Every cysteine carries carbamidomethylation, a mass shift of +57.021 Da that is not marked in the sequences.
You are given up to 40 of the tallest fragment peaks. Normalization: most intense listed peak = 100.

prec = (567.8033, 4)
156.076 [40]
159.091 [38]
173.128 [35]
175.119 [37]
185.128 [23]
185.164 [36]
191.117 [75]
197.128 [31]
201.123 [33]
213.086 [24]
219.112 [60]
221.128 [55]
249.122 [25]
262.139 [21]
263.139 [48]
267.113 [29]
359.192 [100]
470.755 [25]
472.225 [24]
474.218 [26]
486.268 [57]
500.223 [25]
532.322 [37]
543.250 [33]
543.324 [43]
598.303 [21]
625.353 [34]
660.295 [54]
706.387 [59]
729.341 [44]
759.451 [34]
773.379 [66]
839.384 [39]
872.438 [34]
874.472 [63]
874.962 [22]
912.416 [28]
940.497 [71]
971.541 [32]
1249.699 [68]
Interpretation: FATSLGSAFHPVLPHYATVPR (confidence 90%)
Calculated mass: 2267.1851 Da
Stretches of unproven order: F1-A2, T3-L5, G6-H10, P11-L13, P14-H15, A17-P20
Assigned peaks: y1 (175.119), a2 (191.117), b2 (219.112), int TSLG (359.192), y8²⁺ (470.755), y5 (543.324), y11²⁺ (625.353), y6 (706.387), y16²⁺ (874.962), y8 (940.497), y11 (1249.699)

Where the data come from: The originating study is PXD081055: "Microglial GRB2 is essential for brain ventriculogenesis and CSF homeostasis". Sampled organism(s): Mus musculus. Sample conditions: material: whole brain; genotype: microglia-specific Grb2 knockout (Cx3cr1-Cre Grb2 fl/fl); health: hydrocephalus. The proteins had been digested by trypsin. Fragment spectra were generated by HCD and measured on Q Exactive Plus.